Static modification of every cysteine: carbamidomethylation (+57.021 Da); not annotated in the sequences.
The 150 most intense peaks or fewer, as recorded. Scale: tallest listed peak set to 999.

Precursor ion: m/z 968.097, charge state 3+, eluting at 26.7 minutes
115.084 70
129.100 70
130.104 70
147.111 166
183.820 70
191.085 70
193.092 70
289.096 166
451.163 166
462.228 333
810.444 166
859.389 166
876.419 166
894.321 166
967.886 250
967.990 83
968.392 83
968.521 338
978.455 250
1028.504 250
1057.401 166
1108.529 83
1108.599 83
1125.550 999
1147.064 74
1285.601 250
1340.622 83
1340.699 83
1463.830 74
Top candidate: AGGYLVDGGSTSTCQYCPMSSTNTFLK
ID confidence: fairly confident, 90%
Modified residues: only the fixed ones
Molecular formula: C122H188N32O44S3
Explained intensity: 56%
Cleavages seen: 7 of 26
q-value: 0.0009
Neutral mass: 2901.269 Da
Peak assignments: 147.111: y(1) | 289.096: internal CQ | 462.228: b(5) | 810.444: y(7) | 859.389: b(10)-H2O | 978.455: b(11) | 1028.504: y(9) | 1108.529: y(10)-NH3 | 1125.550: y(10) | 1285.601: y(11)

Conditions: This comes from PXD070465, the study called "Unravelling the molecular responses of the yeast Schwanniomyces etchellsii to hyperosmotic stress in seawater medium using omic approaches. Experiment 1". Experimental condition: organism: Schwanniomyces etchellsii; strain: CECT 11406; material: yeast cells. Protein digestion was performed with trypsin. Acquisition instrument: TripleTOF 6600+.